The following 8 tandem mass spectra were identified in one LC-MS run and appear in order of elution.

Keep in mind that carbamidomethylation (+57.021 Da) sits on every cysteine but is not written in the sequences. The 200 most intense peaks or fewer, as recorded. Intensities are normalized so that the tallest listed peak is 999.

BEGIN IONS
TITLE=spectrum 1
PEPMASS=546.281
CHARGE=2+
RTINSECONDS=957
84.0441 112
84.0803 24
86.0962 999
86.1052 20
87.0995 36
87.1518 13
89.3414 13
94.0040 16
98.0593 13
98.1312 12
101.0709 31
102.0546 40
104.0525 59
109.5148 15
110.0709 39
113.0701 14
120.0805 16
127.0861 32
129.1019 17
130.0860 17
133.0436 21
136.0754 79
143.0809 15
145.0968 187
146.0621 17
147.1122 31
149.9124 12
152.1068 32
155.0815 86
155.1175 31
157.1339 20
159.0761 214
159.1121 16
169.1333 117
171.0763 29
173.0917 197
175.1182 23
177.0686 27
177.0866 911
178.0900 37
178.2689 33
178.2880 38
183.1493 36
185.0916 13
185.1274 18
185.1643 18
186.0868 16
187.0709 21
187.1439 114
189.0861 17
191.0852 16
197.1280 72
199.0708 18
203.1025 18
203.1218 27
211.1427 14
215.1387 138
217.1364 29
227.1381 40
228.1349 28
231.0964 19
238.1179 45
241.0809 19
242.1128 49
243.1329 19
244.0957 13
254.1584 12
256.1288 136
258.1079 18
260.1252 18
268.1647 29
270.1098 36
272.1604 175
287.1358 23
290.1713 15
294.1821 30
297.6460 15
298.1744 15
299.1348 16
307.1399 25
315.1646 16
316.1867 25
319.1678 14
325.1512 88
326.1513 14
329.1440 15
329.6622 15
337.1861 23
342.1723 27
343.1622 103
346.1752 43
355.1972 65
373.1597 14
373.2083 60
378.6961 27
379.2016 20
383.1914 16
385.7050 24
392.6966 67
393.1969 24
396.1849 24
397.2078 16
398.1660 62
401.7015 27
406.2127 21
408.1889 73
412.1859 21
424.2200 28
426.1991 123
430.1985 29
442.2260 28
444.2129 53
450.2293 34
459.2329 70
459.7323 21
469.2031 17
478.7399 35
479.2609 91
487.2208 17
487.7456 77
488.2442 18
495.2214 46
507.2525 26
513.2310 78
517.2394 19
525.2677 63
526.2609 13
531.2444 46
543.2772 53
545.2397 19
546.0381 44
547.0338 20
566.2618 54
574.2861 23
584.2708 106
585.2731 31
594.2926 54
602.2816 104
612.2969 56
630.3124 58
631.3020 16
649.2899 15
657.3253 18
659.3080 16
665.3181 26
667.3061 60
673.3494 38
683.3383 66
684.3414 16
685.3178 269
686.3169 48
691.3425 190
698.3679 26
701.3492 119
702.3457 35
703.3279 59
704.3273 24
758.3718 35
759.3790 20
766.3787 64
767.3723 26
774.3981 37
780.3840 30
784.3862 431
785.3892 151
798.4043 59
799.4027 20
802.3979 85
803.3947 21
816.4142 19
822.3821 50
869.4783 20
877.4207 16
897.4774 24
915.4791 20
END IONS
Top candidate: VPGTSTSATLTG
Estimated confidence: 0.99
Alternatives: none in contention
What each peak is: 86.0962 [imm. L/I], 87.0995 [imm. L/I 13C], 127.0861 [internal PG-CO], 145.0968 [internal AT-CO], 155.0815 [internal PG], 159.0761 [y2-H2O], 169.1333 [a2], 171.0763 [internal TS-H2O], 173.0917 [internal AT], 177.0866 [y2], 178.0900 [y2 13C], 187.1439 [internal TL-CO], 189.0861 [internal TS], 197.1280 [b2], 215.1387 [internal TL], 238.1179 [internal PGT-H2O], 242.1128 [internal TSA-H2O], 256.1288 [internal PGT], 260.1252 [internal TSA], 272.1604 [y3-H2O], 290.1713 [y3], 298.1744 [internal TLT-H2O], 316.1867 [internal TLT], 337.1861 [b4-H2O], 343.1622 [internal PGTS], 355.1972 [b4], 373.2083 [y4-H2O], 424.2200 [b5-H2O], 442.2260 [b5], 525.2677 [b6-H2O], 531.2444 [internal PGTSTS], 543.2772 [b6], 612.2969 [b7-H2O], 630.3124 [b7], 673.3494 [a8], 683.3383 [b8-H2O], 684.3414 [b8-H2O 13C], 701.3492 [b8], 774.3981 [a9], 784.3862 [b9-H2O], 785.3892 [b9-H2O 13C], 802.3979 [b9], 803.3947 [b9 13C], 877.4207 [y10-H2O], 897.4774 [b10-H2O], 915.4791 [b10]

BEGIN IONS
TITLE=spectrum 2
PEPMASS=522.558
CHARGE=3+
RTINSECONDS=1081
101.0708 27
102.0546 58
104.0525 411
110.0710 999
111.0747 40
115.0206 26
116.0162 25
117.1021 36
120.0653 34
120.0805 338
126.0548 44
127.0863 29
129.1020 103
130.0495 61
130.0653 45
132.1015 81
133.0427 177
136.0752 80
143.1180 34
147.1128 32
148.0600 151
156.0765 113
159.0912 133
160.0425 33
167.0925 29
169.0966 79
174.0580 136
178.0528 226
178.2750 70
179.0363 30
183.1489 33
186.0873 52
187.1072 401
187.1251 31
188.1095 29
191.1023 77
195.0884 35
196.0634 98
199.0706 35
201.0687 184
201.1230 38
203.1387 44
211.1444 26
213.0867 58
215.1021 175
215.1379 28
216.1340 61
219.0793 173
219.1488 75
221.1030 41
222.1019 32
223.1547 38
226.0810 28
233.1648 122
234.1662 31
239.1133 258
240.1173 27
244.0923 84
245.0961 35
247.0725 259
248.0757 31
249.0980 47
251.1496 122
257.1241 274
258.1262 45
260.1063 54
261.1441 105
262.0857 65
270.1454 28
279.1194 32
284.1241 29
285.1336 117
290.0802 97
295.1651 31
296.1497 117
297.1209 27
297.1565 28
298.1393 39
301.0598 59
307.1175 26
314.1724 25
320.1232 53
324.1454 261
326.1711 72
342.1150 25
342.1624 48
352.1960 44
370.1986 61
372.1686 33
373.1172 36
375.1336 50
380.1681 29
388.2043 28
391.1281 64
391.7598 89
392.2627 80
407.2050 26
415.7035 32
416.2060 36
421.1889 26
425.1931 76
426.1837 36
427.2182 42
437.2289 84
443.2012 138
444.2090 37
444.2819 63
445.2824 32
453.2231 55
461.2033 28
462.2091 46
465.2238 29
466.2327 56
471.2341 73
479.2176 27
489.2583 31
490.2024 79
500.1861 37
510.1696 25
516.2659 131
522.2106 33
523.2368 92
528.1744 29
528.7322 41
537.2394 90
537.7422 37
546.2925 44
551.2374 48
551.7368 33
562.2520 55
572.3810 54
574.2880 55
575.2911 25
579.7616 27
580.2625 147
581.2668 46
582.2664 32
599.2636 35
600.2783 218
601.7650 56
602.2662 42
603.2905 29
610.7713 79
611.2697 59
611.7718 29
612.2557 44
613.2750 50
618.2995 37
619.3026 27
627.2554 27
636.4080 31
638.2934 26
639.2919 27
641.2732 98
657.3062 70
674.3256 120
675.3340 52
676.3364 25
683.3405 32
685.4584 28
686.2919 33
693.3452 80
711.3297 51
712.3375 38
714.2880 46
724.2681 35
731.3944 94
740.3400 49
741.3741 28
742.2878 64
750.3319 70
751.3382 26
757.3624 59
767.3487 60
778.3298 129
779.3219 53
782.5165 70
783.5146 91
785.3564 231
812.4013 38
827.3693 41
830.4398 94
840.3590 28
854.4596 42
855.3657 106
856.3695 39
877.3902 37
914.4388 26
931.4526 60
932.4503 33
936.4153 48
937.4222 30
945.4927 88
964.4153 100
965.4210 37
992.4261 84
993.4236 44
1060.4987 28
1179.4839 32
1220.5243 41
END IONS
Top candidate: MDVCETHLHWHT
Estimated confidence: 0.99
Alternatives: none in contention
What each peak is: 102.0546 [y1-H2O], 104.0525 [imm. M], 110.0710 [imm. H], 111.0747 [imm. H 13C], 120.0653 [y1], 133.0427 [imm. C(cam)], 159.0912 [imm. W], 219.0793 [a2], 222.1019 [y3 2+], 239.1133 [y2-H2O], 240.1173 [y2-H2O 13C], 247.0725 [b2], 248.0757 [b2 13C], 257.1241 [y2], 258.1262 [y2 13C], 352.1960 [internal THL], 373.1172 [internal CET-H2O], 375.1336 [internal DVC], 391.1281 [internal CET], 415.7035 [y6 2+], 425.1931 [y3-H2O], 437.2289 [internal LHW], 443.2012 [y3], 444.2090 [y3 13C], 461.2033 [internal HWH], 466.2327 [y7 2+], 489.2583 [internal THLH], 562.2520 [y4-H2O], 574.2880 [internal HLHW], 575.2911 [internal HLHW 13C], 580.2625 [y4], 581.2668 [y4 13C], 582.2664 [y4 13C2], 601.7650 [y9-H2O 2+], 602.2662 [y9-H2O 2+ 13C], 610.7713 [y9 2+], 611.2697 [y9 2+ 13C], 611.7718 [y9 2+ 13C2], 693.3452 [y5], 812.4013 [y6-H2O], 931.4526 [y7], 932.4503 [y7 13C], 1060.4987 [y8], 1220.5243 [y9]

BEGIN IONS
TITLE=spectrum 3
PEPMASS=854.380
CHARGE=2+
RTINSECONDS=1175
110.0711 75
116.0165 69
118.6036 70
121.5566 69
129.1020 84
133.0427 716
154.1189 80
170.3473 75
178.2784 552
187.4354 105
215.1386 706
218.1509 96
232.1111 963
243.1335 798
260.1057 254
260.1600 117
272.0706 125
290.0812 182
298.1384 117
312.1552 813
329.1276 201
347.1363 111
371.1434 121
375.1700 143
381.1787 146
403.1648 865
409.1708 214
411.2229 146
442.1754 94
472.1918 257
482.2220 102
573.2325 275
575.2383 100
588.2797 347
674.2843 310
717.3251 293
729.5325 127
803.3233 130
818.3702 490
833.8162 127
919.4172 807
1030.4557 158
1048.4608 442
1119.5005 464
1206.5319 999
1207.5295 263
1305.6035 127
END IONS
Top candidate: IECVSAETTED(-h2o)CIAK
Estimated confidence: 0.85
Alternatives: none of these, 0.15
What each peak is: 129.1020 [y1-H2O], 133.0427 [imm. C(cam)], 215.1386 [a2], 218.1509 [y2], 232.1111 [internal CV-CO], 243.1335 [b2], 260.1057 [internal CV], 272.0706 [internal EC-H2O], 290.0812 [internal EC], 329.1276 [internal CVS-H2O], 347.1363 [internal CVS], 375.1700 [a3], 403.1648 [b3], 442.1754 [internal D(-h2o)CIA], 588.2797 [y5], 717.3251 [y6], 818.3702 [y7], 919.4172 [y8], 1030.4557 [y9-H2O], 1048.4608 [y9], 1119.5005 [y10], 1206.5319 [y11], 1207.5295 [y11 13C], 1305.6035 [y12]

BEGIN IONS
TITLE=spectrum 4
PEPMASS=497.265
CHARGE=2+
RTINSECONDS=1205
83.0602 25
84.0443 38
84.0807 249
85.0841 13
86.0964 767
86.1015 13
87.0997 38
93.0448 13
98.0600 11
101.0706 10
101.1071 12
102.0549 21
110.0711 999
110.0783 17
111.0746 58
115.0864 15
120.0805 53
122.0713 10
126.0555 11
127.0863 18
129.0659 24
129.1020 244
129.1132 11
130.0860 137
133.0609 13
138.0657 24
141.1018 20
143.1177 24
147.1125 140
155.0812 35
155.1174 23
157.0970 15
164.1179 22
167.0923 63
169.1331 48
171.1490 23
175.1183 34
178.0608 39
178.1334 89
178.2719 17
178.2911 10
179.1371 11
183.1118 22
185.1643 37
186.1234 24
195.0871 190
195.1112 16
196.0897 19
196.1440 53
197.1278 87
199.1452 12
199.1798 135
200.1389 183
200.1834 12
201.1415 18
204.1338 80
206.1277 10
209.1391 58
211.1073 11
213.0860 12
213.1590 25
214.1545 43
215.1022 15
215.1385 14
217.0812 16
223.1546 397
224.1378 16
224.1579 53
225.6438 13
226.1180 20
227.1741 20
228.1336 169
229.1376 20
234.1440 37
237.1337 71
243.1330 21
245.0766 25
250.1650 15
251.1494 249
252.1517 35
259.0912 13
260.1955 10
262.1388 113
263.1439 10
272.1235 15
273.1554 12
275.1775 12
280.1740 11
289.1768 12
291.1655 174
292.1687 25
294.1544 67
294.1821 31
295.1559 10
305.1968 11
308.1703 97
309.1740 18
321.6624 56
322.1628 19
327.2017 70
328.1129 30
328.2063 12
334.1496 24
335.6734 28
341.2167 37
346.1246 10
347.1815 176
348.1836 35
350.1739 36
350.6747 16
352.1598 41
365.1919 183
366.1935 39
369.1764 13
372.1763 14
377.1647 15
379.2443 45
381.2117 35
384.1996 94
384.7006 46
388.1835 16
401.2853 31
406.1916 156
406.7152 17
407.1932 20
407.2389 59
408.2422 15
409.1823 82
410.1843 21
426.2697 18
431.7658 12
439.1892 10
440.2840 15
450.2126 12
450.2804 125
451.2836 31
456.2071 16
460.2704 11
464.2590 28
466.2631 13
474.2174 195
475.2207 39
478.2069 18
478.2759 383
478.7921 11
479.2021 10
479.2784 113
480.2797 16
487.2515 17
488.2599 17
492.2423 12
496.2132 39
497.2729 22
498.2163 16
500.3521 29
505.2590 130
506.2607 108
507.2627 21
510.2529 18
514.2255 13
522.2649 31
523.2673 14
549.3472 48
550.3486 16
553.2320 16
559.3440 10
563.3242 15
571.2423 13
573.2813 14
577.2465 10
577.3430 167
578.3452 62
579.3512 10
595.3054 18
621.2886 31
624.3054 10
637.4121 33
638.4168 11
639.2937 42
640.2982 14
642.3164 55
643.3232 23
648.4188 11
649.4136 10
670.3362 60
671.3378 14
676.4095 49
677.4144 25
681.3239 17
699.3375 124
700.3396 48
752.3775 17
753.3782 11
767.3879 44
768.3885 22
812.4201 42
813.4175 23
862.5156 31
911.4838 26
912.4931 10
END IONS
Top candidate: QILEEFSK
Estimated confidence: 0.90
Alternatives: none in contention
What each peak is: 84.0443 [imm. E-H2O], 84.0807 [imm. K-NH3], 85.0841 [imm. K-NH3 13C], 86.0964 [imm. L/I], 87.0997 [imm. L/I 13C], 101.0706 [a1], 101.1071 [imm. K], 102.0549 [imm. E], 120.0805 [imm. F], 129.1020 [y1-H2O], 130.0860 [y1-NH3], 147.1125 [y1], 214.1545 [a2], 224.1378 [b2-H2O], 234.1440 [y2], 381.2117 [y3], 466.2631 [b4-H2O], 492.2423 [y4-H2O], 510.2529 [y4], 595.3054 [b5-H2O], 621.2886 [y5-H2O], 639.2937 [y5], 640.2982 [y5 13C], 752.3775 [y6], 753.3782 [y6 13C]

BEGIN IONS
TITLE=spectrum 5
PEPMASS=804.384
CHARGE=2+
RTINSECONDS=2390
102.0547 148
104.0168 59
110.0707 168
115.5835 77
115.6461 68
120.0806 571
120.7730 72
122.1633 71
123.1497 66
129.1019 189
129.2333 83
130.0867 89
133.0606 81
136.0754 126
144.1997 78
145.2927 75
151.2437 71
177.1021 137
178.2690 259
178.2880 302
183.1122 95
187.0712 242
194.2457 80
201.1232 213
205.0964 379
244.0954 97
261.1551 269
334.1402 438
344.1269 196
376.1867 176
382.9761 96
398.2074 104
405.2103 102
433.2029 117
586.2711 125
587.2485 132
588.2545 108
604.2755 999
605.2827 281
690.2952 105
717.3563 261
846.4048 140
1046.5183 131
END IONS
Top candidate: FGEVESIELPMDNK
Estimated confidence: 0.99
Alternatives: none in contention
What each peak is: 102.0547 [imm. E], 120.0806 [imm. F], 129.1019 [y1-H2O], 130.0867 [y1-NH3], 177.1021 [a2], 183.1122 [internal SI-H2O], 187.0712 [internal GE], 201.1232 [internal SI], 205.0964 [b2], 261.1551 [y2], 334.1402 [b3], 344.1269 [internal PMD], 376.1867 [y3], 405.2103 [a4], 433.2029 [b4], 586.2711 [y5-H2O], 587.2485 [y5-NH3], 604.2755 [y5], 605.2827 [y5 13C], 717.3563 [y6], 846.4048 [y7], 1046.5183 [y9]

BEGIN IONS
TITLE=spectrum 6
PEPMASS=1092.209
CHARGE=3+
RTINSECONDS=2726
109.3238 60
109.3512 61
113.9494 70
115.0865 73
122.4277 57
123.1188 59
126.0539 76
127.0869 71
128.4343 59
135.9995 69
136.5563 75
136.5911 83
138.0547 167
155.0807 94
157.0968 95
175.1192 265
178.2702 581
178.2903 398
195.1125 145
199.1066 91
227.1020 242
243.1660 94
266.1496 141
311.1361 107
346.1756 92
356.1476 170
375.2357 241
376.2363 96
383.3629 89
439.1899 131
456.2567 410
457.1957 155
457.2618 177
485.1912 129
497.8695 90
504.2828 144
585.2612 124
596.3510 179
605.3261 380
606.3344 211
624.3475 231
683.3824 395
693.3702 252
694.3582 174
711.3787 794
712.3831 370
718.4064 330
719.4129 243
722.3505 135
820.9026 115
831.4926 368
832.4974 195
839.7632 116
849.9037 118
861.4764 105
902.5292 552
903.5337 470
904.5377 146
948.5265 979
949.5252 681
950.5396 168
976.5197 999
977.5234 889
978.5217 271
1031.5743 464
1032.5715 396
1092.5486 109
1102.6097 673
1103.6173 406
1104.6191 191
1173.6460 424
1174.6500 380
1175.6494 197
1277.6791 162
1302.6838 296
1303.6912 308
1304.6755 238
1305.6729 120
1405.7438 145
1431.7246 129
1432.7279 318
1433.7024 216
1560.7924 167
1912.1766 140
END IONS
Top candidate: ALDRPASPPAPSGSQQGPEEEAAEALLTETVR
Estimated confidence: 0.99
Alternatives: none in contention
What each peak is: 127.0869 [internal GP-CO], 155.0807 [internal GP], 175.1192 [y1], 195.1125 [internal PP], 199.1066 [internal PE-CO], 227.1020 [internal PE], 266.1496 [internal PPA], 356.1476 [internal PEE], 375.2357 [y3], 376.2363 [y3 13C], 456.2567 [b4], 457.2618 [b4 13C], 485.1912 [internal PEEE], 504.2828 [y4], 585.2612 [internal PSGSQQ], 596.3510 [a6], 605.3261 [y5], 606.3344 [y5 13C], 624.3475 [b6], 683.3824 [a7], 693.3702 [b7-H2O], 694.3582 [b7-NH3], 711.3787 [b7], 712.3831 [b7 13C], 718.4064 [y6], 719.4129 [y6 13C], 820.9026 [y15-NH3 2+], 831.4926 [y7], 832.4974 [y7 13C], 902.5292 [y8], 903.5337 [y8 13C], 904.5377 [y8 13C2], 948.5265 [a10], 949.5252 [a10 13C], 976.5197 [b10], 977.5234 [b10 13C], 978.5217 [b10 13C2], 1031.5743 [y9], 1032.5715 [y9 13C], 1102.6097 [y10], 1103.6173 [y10 13C], 1104.6191 [y10 13C2], 1173.6460 [y11], 1174.6500 [y11 13C], 1175.6494 [y11 13C2], 1302.6838 [y12], 1303.6912 [y12 13C], 1431.7246 [y13], 1432.7279 [b15], 1560.7924 [b16]

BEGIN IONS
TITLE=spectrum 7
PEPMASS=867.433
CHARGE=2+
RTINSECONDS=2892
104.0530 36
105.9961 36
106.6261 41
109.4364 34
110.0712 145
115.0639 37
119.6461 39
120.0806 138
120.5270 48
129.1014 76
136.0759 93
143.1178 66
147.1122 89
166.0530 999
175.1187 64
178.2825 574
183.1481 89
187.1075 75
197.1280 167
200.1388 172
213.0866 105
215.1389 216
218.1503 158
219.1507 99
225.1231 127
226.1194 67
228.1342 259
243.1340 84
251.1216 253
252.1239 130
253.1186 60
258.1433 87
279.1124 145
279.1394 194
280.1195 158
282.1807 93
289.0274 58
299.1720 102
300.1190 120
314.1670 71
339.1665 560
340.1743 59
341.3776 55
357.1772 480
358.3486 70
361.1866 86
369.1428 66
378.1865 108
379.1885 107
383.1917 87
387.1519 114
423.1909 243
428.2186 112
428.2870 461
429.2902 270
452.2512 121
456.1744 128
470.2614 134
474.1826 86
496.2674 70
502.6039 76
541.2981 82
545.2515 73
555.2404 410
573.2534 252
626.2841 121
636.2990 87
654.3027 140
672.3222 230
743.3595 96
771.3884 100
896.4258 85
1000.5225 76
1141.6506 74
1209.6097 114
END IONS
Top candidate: EINLAPDSSSVVVSGLM(ox)
Estimated confidence: 0.85
Alternatives: none of these, 0.15
What each peak is: 104.0530 [imm. M], 166.0530 [y1], 215.1389 [a2], 225.1231 [b2-H2O], 243.1340 [b2], 258.1433 [internal SGL], 279.1394 [y2], 282.1807 [internal LAP], 299.1720 [internal NLA], 300.1190 [internal PDS], 339.1665 [b3-H2O], 357.1772 [b3], 387.1519 [internal PDSS], 423.1909 [y4], 452.2512 [b4-H2O], 470.2614 [b4], 474.1826 [internal PDSSS], 541.2981 [b5], 573.2534 [internal PDSSSV]

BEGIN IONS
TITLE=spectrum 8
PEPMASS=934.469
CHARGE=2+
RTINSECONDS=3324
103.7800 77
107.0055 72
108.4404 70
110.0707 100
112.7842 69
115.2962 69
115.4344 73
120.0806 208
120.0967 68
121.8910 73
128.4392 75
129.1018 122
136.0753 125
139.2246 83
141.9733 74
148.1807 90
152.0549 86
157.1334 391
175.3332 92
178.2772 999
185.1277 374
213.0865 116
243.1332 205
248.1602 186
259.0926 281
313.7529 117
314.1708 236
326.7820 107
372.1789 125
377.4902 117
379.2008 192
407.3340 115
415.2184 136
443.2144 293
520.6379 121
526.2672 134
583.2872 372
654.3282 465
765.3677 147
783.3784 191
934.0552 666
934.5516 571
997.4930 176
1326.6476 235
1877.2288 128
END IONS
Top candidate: ALEEVSIETIEAGFMTK
Estimated confidence: 0.99
Alternatives: none in contention
What each peak is: 120.0806 [imm. F], 129.1018 [y1-H2O], 157.1334 [a2], 185.1277 [b2], 243.1332 [internal LE], 248.1602 [y2], 259.0926 [internal EE], 314.1708 [b3], 372.1789 [internal LEE], 379.2008 [y3], 415.2184 [a4], 443.2144 [b4], 526.2672 [y4], 583.2872 [y5], 654.3282 [y6], 765.3677 [y7-H2O], 783.3784 [y7], 997.4930 [y9], 1326.6476 [y12]

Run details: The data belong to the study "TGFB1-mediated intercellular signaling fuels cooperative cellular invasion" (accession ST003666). The sample derives from Homo sapiens. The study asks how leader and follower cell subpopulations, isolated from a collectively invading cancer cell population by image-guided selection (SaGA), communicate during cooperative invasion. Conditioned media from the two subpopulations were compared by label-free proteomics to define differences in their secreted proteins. Experimental condition: material: conditioned medium; strain: leader subpopulation. Enzyme: trypsin. Fragmentation by HCD; spectra measured on Thermo Orbitrap Fusion Lumos Tribrid.